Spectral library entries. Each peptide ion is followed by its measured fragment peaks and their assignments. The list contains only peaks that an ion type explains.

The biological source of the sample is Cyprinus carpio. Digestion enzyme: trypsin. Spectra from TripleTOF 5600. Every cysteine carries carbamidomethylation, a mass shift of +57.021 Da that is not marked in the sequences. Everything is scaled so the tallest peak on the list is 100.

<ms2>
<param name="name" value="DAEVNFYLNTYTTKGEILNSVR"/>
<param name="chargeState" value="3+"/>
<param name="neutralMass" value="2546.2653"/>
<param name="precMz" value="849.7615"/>
<mz>136.075 187.071 214.121 216.099 316.114 329.184 361.190 415.190 480.214 588.347 676.291 701.433 741.388 798.424 830.478 854.974 887.499 927.491 927.975 1010.033 1015.596 1058.544 1116.629 1217.676 1380.753 1481.771 1578.816 1595.846 1708.936 1871.994 2133.073</mz>
<y>12 53 9 16 100 11 9 16 9 26 12 31 10 21 12 29 76 9 9 38 45 9 62 67 50 29 26 45 17 58 29</y>
<ann>"Y immonium" "b2" "int. VN" "int. NT" "b3" "int. LNT" "int. VNF" "b4" "int. NTYT" "y5" "b6" "y6" "y13^2" "y14^2" "y7" "y15^2" "y8" "y16-H2O^2" "y16-NH3^2" "y17^2" "y9" "y18-NH3^2" "y10" "y11" "y12" "y13" "y14-NH3" "y14" "y15" "y16" "y18"</ann>
</ms2>
Probability: 0.99

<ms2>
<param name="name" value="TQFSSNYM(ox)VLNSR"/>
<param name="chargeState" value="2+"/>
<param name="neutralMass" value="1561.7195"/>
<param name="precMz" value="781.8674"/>
<mz>120.082 230.114 235.108 376.195 377.189 446.199 489.286 588.349 735.379 772.868 898.458 1012.501 1099.502 1186.560 1315.605 1333.643</mz>
<y>10 73 4 34 15 4 9 30 28 6 13 19 24 48 6 100</y>
<ann>"F immonium" "b2" "int. FS" "y3" "b3" "b4-H2O" "y4" "y5" "y6" "precursor-H2O^2" "y7" "y8" "y9" "y10" "y11-H2O" "y11"</ann>
</ms2>
Probability: 0.99